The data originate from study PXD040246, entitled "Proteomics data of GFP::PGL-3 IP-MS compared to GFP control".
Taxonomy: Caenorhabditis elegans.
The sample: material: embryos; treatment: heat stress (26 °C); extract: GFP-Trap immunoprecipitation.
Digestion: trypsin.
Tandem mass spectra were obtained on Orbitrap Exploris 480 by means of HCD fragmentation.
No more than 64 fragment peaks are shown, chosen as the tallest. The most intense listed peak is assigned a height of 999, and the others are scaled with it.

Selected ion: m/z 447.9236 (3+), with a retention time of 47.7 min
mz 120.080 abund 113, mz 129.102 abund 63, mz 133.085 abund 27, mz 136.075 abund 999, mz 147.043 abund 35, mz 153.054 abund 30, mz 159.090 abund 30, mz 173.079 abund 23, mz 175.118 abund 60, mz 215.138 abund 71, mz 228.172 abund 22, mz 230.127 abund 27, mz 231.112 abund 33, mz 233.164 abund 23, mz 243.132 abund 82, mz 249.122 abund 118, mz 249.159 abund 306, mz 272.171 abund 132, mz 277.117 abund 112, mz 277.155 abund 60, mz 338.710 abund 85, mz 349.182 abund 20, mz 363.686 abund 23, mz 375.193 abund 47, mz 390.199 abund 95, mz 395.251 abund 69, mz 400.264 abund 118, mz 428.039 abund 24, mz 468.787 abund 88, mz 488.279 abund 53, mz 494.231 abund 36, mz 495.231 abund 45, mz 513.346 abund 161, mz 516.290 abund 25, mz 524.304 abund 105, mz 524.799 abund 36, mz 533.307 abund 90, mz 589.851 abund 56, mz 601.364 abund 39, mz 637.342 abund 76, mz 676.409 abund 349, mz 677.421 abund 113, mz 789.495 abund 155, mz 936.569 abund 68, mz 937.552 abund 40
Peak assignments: y1 at 175.118 | y2 at 272.171 | y3 at 400.264 | y4 at 513.346 | y5 at 676.409 | y5++ at 338.710 | y6 at 789.495 | y6++ at 395.251 | y7 at 936.569 | y7++ at 468.787 | y8++ at 533.307 | y9++ at 589.851 | b2 at 277.155 | y8-H2O++ at 524.304 | y8-NH3++ at 524.799 | a2 at 249.159 | internal-LE-CO at 215.138 | internal-LE at 243.132 | internal-EF-CO at 249.122 | internal-EF at 277.117 | internal-LEF at 390.199 | immonium F at 120.080 | immonium Y at 136.075
Shortlist:
  YLEFIYLKPR (prob. 0.99)
Modifications: none; Bond coverage: 9 of 9; Protein: ATPase morc-1 (morc-1, Q23243); Protein positions: 241-250; Observed mass: 1340.749 Da; Order taken from the database: none